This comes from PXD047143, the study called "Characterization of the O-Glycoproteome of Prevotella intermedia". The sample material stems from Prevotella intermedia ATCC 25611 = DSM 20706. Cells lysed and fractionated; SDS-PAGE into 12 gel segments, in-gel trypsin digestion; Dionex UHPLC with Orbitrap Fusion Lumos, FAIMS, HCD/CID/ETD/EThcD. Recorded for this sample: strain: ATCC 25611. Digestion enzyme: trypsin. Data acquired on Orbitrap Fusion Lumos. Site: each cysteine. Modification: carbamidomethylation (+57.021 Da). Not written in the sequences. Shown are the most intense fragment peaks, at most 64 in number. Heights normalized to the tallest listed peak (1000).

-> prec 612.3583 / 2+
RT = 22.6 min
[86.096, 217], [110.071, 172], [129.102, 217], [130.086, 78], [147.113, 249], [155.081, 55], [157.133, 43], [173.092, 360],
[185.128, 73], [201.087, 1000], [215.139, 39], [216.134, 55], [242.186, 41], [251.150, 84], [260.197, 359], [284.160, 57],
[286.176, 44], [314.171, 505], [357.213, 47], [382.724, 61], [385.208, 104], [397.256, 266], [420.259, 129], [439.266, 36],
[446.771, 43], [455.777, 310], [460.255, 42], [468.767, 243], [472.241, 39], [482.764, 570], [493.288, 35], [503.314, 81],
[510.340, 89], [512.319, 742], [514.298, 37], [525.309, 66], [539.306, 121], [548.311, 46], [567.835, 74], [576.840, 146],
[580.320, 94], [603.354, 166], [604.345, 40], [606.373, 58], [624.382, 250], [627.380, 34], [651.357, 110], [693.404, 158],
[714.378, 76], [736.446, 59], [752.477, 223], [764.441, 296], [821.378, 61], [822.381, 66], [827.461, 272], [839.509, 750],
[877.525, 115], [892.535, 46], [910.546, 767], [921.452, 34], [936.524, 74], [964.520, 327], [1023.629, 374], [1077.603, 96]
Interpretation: AELASKNIHIK [99%]
Modified residues: none; Formula: C54H94N16O16; Monoisotopic mass: 1222.7034 Da; Mass error: -1.1 ppm; Share of listed intensity explained: 84%; Bonds covered: 10 of 10; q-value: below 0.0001; Residues the ladder does not order: none
Annotation: 147.113: y1, 260.197: y2, 397.256: y3, 510.340: y4, 624.382: y5, 752.477: y6, 839.509: y7, 420.259: y7^2, 910.546: y8, 455.777: y8^2, 1023.629: y9, 512.319: y9^2, 576.840: y10^2, 201.087: b2, 314.171: b3, 385.208: b4, 472.241: b5, 714.378: b7, 827.461: b8, 964.520: b9, 482.764: b9^2, 1077.603: b10, 539.306: b10^2, 129.102: y1-18, 130.086: y1-17, 242.186: y2-18, 892.535: y8-18, 446.771: y8-18^2, 503.314: y9-18^2, 567.835: y10-18^2, 173.092: a2, 286.176: a3, 357.213: a4, 936.524: a9, 603.354: prec-18^2, 157.133: int. LA-28, 185.128: int. LA, 216.134: int. SK, 251.150: int. IH, 493.288: int. KNIH, 86.096: L/I immonium, 110.071: H immonium